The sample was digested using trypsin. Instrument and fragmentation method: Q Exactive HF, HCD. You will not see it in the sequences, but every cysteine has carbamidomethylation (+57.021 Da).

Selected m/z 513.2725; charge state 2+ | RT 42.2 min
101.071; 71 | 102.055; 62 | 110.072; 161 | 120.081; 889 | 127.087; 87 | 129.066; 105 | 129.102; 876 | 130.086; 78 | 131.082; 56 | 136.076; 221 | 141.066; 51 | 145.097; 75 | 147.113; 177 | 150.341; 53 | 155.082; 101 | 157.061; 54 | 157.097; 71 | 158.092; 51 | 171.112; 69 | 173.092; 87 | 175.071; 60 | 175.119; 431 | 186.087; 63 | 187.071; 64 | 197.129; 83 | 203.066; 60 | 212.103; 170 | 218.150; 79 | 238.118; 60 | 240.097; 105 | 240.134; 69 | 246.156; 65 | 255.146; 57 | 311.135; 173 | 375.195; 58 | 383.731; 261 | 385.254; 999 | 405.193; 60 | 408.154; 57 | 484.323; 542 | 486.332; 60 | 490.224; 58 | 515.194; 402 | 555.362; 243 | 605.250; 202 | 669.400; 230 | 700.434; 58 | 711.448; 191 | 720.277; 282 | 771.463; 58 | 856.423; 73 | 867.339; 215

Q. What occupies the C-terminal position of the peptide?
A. Residue: arginine (R).

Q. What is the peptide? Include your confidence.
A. SDGPNAVPLR, probability 99%

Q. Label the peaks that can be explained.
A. y3 385.254; y4 484.323; y1 175.119; y7^2 383.731; y5 555.362; y6 669.400; b2 203.066; a2 175.071; y1-17 158.092

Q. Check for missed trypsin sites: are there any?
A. None were missed.